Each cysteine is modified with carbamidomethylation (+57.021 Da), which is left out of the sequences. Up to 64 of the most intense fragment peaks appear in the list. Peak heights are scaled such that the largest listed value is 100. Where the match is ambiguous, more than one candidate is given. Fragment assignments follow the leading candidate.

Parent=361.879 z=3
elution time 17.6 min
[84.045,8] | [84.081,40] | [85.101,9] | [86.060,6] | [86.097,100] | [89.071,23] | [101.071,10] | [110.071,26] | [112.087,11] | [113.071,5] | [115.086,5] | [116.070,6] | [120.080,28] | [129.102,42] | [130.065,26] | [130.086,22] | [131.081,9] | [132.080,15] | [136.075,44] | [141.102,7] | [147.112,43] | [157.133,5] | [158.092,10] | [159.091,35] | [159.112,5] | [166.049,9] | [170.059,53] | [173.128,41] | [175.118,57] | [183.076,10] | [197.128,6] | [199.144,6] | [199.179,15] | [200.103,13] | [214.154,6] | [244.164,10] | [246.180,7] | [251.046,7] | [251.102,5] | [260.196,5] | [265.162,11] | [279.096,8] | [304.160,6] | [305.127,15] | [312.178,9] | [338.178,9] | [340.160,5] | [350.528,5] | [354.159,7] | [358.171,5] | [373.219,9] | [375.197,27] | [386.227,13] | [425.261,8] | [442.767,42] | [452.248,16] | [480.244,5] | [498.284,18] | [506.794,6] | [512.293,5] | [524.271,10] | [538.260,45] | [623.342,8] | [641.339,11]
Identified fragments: y1 +R (175.118); y3 +PT (373.219); y4++ +R (265.162); y6++ +IE (386.227); y7++ +L (442.767); y8++ +Q (506.794); b2 +AQ (200.103); y1-NH3 (158.092); y4-NH3 (512.293); y5-NH3 (641.339); y8-NH3++ (498.284); b2-NH3 (183.076); imm. E-H2O (84.045); imm. L/I (86.097); imm. Q (101.071); imm. R-NH3 (112.087)
Top hit: AQLIERPTR, probability 0.99
Calculated mass: 1082.6196 Da
Intensity explained: 31%
Cleavages seen: 6 of 8
Residues the ladder does not order: I4-E5, P7-T8

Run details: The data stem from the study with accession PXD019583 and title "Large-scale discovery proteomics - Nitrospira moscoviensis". Sampled organism(s): Nitrospira moscoviensis. Sample details: run type: fraction series; strain: M-1; genome: NZ_CP011801.1; material: cells; medium: NOB mineral salts medium with nitrite; setting: membrane bioreactor, steady state; extract: soluble protein fraction, high pH reversed-phase fractionated; fraction: high pH fraction 3. Digestion was done with trypsin. Instrument | Q Exactive.